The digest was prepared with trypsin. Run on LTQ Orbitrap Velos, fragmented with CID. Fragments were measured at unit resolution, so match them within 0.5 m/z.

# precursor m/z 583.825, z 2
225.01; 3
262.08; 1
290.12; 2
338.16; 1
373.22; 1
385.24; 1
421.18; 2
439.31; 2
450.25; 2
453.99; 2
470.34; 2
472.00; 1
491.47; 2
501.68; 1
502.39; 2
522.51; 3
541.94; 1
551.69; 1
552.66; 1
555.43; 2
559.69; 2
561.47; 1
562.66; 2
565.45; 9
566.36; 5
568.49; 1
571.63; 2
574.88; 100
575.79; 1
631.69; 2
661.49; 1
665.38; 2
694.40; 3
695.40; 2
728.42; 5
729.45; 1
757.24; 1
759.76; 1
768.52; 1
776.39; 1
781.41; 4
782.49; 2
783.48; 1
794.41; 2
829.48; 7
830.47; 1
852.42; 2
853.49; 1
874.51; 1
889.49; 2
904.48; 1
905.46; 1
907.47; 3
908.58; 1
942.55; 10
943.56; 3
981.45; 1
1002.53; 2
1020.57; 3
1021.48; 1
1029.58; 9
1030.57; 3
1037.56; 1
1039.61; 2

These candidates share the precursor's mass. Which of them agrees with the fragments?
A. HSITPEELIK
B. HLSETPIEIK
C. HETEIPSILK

The peptide is HSITPEELIK (A). Matched b and y ions stand at 16 for A, 9 for B and 6 for C.

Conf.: secure
Annotated peaks:
b2: 225.01
b4-18: 421.18
prec-18(2+): 574.88
y6: 728.42
y6+i: 729.45
b7: 794.41
y7: 829.48
y7+i: 830.47
b8: 907.47
b8+i: 908.58
y8: 942.55
y8+i: 943.56
b9-18: 1002.53
b9: 1020.57
b9+i: 1021.48
y9: 1029.58
y9+i: 1030.57